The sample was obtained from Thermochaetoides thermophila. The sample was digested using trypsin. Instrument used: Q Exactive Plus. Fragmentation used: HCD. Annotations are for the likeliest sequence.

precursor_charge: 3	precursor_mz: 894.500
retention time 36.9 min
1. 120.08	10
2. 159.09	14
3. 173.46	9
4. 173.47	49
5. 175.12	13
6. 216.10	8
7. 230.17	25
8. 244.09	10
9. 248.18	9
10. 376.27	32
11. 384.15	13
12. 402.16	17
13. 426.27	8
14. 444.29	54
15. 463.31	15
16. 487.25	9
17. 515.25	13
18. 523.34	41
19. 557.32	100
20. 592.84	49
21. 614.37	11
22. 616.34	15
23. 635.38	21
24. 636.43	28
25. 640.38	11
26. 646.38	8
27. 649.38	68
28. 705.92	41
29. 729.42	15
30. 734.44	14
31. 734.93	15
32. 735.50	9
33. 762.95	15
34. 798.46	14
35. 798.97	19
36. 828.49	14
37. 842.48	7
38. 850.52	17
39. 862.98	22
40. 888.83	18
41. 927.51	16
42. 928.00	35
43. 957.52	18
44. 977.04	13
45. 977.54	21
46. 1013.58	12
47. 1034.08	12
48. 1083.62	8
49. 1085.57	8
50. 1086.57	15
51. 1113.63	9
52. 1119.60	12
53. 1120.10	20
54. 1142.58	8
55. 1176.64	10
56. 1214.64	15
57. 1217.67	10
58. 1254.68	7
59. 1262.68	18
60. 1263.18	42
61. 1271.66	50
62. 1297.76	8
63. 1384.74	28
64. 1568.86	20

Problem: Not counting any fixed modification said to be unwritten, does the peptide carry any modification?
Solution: Yes. To be listed: a TMT 6/10/11-plex tag on the N-terminus and a TMT 6/10/11-plex tag on K3.

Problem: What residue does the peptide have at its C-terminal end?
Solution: Arginine (R).

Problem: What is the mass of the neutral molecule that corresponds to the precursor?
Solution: 2680.478 Da, the result of (m/z minus 1.00728) times 3.

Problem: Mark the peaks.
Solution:
y1: 175.12
y4: 444.29
y6: 616.34
y7: 729.42
y8: 828.49
y10: 1086.57
y12: 1214.64
y13: 1271.66
y14: 1384.74
y16: 1568.86
b3++: 426.27
b5: 1113.63
b5++: 557.32
b6++: 592.84
b7: 1297.76
b7++: 649.38
b8++: 705.92
b9++: 734.44
b10++: 762.95
b11++: 798.46
b12++: 862.98
b13++: 927.51
b14++: 977.04
b17++: 1119.60
b7-H2O++: 640.38
precursor-NH3+++: 888.83
immonium F: 120.08
tag ion: 230.17
b11++ 13C: 798.97
b13++ 13C: 928.00
b14++ 13C: 977.54
b17++ 13C: 1120.10

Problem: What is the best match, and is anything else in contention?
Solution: [+229.1629]-TYK[+229.1629]FDAILGGAEEVLGDLGVR
Est. probability: 0.99

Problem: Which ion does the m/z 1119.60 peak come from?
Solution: The peak at m/z 1119.60 is the ion b17++, which here means the first 17 residues (TYKFDAILGGAEEVLGD), charge 2+.

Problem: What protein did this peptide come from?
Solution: Acyl-CoA dehydrogenase-like protein (CTHT_0063350, G0SED4, Chaetomium thermophilum), residues 487 to 507.

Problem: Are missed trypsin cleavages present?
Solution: 1 found, after K3.

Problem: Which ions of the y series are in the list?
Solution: y1, y4, y6, y7, y8, y10, y12, y13, y14 and y16.